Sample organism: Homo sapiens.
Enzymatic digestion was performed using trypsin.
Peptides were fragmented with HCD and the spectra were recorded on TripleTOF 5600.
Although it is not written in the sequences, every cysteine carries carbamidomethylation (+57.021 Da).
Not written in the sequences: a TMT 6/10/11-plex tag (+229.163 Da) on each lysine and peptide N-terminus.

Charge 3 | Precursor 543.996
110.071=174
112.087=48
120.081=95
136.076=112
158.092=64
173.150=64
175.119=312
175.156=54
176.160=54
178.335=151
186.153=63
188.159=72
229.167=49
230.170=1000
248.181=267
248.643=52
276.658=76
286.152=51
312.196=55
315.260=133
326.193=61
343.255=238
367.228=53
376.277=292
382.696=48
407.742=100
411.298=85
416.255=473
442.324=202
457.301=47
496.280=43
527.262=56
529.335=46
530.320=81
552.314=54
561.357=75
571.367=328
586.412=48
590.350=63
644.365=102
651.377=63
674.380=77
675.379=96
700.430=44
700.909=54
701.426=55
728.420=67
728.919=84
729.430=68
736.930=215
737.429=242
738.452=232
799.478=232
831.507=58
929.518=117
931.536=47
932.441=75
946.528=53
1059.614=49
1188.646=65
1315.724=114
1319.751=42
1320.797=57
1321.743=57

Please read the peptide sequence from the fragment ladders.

The 3+ precursor at m/z 543.996 corresponds to a neutral mass of 1628.966 Da.

From a start of water plus a proton (19.018), the y ions read from the C-terminal end:
y1 175.119: +156.101 = R
y(n) 831.507: +656.388 = a gap of unknown composition
y(n) 946.528: +115.021 = D
y(n) 1059.614: +113.086 = L/I
y(n) 1188.646: +129.032 = E
What remains between the final y ion and the whole peptide (MH+)? 441.33 = a mass that would fit L/I + V, after taking off the terminal +229.16

b series, N-terminal end first, starting from the mass of a proton (1.007):
b1 343.255: +342.248 = L/I with the terminal +229.16
b2 442.324: +99.069 = V
b3 571.367: +129.043 = E
b5 799.478: +228.111 = a mass that would fit D + L/I, or E + V, or M + P

Result: LVELD[656.388]R, incomplete where a mass is shown. Mass does not tell L from I, so L stands for either.

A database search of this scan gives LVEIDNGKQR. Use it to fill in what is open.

NGK(+229.16)Q accounts for the 656.388 gap (calc. 656.381).
The whole peptide comes to 1628.962 Da, against 1628.966 measured.

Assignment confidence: 99%
Fragment ions:
* 112.087 = R-17 immonium
* 158.092 = y1-17
* 175.119 = y1
* 230.170 = whole tag
* 286.152 = y2-17
* 315.260 = a1
* 343.255 = b1
* 407.742 = y5-17^2+
* 416.255 = y5^2+
* 442.324 = b2
* 571.367 = b3
* 644.365 = y9^2+
* 700.430 = y4-17
* 799.478 = b5
* 831.507 = y5
* 946.528 = y6
* 1059.614 = y7
* 1188.646 = y8